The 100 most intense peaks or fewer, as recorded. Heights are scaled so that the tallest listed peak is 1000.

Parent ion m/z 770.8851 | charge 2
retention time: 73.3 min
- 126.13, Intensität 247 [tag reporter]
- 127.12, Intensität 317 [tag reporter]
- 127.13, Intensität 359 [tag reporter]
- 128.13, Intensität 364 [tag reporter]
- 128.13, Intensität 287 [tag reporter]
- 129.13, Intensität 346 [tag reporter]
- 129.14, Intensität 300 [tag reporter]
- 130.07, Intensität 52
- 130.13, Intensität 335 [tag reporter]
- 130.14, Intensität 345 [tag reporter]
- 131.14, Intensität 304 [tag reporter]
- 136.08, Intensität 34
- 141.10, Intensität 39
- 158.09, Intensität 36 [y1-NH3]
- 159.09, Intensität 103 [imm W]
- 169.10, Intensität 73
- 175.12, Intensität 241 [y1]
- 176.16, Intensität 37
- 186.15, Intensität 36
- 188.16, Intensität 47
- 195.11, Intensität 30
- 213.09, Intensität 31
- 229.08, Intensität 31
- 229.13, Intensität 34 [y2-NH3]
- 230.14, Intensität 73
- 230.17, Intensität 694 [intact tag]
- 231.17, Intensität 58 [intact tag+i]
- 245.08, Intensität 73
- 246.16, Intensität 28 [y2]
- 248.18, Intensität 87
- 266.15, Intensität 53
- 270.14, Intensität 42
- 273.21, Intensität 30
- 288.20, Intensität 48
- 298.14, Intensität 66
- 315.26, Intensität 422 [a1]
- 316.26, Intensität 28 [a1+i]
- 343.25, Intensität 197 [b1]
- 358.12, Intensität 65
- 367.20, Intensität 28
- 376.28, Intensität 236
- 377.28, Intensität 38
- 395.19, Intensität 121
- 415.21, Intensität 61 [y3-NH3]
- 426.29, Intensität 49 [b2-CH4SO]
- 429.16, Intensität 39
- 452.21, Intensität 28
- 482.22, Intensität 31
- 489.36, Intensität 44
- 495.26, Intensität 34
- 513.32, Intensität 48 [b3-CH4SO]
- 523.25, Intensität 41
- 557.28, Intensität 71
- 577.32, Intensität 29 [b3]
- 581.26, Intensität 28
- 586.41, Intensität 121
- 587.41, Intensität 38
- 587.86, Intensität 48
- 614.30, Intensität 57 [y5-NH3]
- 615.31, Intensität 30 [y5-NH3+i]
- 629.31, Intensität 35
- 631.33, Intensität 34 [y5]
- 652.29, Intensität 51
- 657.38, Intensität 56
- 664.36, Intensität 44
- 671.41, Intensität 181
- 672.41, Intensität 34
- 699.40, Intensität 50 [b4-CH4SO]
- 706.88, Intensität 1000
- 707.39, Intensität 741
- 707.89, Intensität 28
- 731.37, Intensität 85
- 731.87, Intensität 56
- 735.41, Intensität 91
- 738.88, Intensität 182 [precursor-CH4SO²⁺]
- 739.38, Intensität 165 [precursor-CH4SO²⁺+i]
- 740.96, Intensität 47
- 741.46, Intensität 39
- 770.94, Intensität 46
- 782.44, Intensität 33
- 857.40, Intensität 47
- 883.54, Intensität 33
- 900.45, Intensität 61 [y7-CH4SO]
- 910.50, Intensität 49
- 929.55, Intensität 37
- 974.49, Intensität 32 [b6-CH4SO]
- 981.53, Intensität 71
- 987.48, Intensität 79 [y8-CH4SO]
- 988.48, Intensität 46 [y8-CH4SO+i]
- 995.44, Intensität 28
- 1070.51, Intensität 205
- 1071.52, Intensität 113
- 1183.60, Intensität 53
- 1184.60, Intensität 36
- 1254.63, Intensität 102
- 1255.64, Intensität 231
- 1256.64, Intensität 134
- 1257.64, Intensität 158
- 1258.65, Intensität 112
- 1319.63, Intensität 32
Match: (tmt)-IM(ox)SWM(ox)QAWAR
How sure: 99%
Mods: a TMT 6/10/11-plex tag on the N-terminus, oxidation on M2 and oxidation on M5
Elemental formula: C66[13C]4H106N17[15N]O17S2
Theoretical neutral mass: 1539.7529 Da
Mass error: +1.8 ppm
Backbone bonds with an ion: 5 of 9
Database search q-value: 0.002

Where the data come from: The biological source of the sample is Drosophila melanogaster. Sample conditions: run type: fraction series; strain: w1118; material: thorax (skeletal muscle), male; mixed conditions: age 1 week and 8 weeks; fraction: 10. Digest: trypsin. Setup: Orbitrap Fusion, HCD.